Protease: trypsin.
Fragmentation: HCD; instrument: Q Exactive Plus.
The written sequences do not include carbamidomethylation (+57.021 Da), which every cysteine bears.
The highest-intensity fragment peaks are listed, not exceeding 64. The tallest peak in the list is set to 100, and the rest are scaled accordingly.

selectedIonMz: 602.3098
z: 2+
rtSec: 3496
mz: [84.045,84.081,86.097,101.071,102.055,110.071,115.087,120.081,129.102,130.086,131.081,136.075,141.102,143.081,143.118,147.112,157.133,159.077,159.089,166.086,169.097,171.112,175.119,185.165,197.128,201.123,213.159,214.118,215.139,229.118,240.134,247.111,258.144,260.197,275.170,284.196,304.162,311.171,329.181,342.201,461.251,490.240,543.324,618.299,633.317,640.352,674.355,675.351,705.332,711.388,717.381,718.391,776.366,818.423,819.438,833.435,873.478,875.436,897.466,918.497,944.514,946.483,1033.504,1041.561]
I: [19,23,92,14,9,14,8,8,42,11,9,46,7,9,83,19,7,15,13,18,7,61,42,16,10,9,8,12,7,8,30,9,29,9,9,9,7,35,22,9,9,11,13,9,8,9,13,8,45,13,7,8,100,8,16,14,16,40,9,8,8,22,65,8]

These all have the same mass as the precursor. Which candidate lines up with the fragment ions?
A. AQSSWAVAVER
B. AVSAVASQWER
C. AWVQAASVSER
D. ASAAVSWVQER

Option B, AVSAVASQWER. Matches (b and y ions) = 2 for A, 11 for B, 3 for C and 4 for D.

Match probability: 0.99
Fragment ions: 175.119 is y1 | 304.162 is y2 | 490.240 is y3 | 618.299 is y4 | 705.332 is y5 | 776.366 is y6 | 875.436 is y7 | 1033.504 is y9 | 171.112 is b2 | 258.144 is b3 | 329.181 is b4 | 240.134 is b3-H2O | 311.171 is b4-H2O | 143.118 is a2 | 131.081 is internal-SA-CO | 159.077 is internal-SA | 84.045 is imm(E-H2O) | 101.071 is imm(Q) | 102.055 is imm(E) | 159.089 is imm(W)